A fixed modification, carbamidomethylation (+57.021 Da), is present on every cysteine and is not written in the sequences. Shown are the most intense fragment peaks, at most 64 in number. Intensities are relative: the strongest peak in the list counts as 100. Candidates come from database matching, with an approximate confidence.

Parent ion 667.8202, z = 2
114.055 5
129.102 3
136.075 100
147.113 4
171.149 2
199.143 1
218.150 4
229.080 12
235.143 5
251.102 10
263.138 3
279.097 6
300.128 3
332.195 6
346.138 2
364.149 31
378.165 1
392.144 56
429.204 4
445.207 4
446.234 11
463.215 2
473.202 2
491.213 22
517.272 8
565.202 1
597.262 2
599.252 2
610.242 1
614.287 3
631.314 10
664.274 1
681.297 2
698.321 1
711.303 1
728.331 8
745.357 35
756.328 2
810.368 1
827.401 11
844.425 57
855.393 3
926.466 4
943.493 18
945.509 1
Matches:
#1 [Acetyl]-ADYVVNNANNAK (0.99)
Modifications: acetylation on the N-terminus
Elemental formula: C56H87N17O21
Bond coverage: 11 of 11
Labelled peaks:
m/z 136.075: imm. Y
m/z 844.425: y8
m/z 392.144: b3
m/z 745.357: y7
m/z 364.149: a3
m/z 491.213: b4
m/z 943.493: y9
m/z 229.080: b2
m/z 446.234: y4
m/z 827.401: y8-NH3
m/z 631.314: y6
m/z 251.102: int DY-CO
m/z 517.272: y5
m/z 728.331: y7-NH3
m/z 279.097: int DY
m/z 332.195: y3
m/z 114.055: b1
m/z 235.143: int YV-CO
m/z 218.150: y2
m/z 429.204: y4-NH3
m/z 926.466: y9-NH3
m/z 147.113: y1
m/z 129.102: y1-H2O
m/z 300.128: int NNA
m/z 263.138: int YV
m/z 614.287: y6-NH3
m/z 463.215: a4
m/z 171.149: int VV-CO
m/z 473.202: b4-H2O
m/z 378.165: int DYV
m/z 199.143: int VV

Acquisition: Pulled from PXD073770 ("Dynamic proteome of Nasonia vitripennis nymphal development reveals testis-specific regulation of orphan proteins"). The sample is from Nasonia vitripennis. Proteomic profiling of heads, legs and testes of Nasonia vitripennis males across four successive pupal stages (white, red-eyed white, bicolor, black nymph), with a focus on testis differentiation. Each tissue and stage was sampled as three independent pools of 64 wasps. The sample was digested using trypsin. Mass spectrometer: Q Exactive HF.